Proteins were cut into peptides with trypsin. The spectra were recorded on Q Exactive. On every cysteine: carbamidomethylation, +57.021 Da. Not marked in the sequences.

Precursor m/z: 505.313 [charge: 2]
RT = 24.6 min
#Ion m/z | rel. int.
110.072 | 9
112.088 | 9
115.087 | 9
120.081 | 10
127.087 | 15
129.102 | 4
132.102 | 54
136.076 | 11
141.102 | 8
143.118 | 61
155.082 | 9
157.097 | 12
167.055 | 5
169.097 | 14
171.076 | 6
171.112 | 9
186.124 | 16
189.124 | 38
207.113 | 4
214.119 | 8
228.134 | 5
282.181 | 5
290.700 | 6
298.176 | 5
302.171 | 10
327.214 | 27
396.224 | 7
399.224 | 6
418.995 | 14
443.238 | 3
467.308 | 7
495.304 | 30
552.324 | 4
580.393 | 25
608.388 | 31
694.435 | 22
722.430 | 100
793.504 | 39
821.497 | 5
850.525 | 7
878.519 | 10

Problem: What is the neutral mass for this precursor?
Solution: Neutral mass: 1008.611 Da; formula: (m/z − 1.00728) × 2.

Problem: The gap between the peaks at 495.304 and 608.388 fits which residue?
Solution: The match is leucine or isoleucine (L/I): gap 113.084, residue mass 113.084.

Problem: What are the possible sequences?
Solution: GIRPAINVGL
ID confidence: 99%

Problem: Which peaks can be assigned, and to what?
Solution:
ion	m/z
y1	132.102
y2	189.124
b2	171.112
b3	327.214
b5	495.304
b6	608.388
b7	722.430
b8	821.497
b9	878.519
a2	143.118
a5	467.308
a6	580.393
a7	694.435
a8	793.504
a9	850.525
int VG-CO	129.102
int PA-CO	141.102
int VG	157.097
int PA	169.097
int NV-CO	186.124
int NV	214.119
int IN	228.134
int PAI	282.181
int PAIN	396.224
Imm-R-NH3	112.088